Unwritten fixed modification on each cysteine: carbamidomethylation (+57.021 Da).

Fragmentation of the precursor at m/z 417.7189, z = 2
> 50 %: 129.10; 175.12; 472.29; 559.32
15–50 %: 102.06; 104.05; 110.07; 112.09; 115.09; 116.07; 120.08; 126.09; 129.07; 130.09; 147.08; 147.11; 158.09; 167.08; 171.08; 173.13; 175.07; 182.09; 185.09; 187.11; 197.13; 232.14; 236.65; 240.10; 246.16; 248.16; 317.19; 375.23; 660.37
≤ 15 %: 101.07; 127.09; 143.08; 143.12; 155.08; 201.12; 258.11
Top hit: SSTSPSLR, confident, 99%
Modified residues: none; Chemical formula: C33H59N11O14; Calculated monoisotopic mass: 833.4243 Da; Precursor mass error: -1.3 ppm; Explained intensity: 48%; Backbone bonds with an ion: 5 of 7; Protein match: Coatomer subunit epsilon (Bma-cope-1, A0A0H5SFL8); Species: Brugia malayi; Order not fixed by the main ion series: S6-L7
Fragment annotation: 112.09 [immonium R-NH3] | 147.08 [a_2+] | 158.09 [y_1-NH3+] | 167.08 [internal SP-H2O] | 173.13 [internal SL-CO] | 175.07 [b_2+] | 175.12 [y_1+] | 185.09 [internal SP] | 201.12 [internal SL] | 236.65 [y_4++] | 258.11 [b_3-H2O+] | 375.23 [y_3+] | 472.29 [y_4+] | 559.32 [y_5+] | 660.37 [y_6+]

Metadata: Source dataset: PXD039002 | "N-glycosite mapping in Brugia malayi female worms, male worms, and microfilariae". Derived from Brugia malayi. The sample: material: microfilariae; time: microfilariae; treatment: PNGase F deglycosylation in 18O water; extract: total tryptic peptides (no enrichment). For digestion, trypsin was used. How were the spectra acquired? On Q Exactive, using HCD.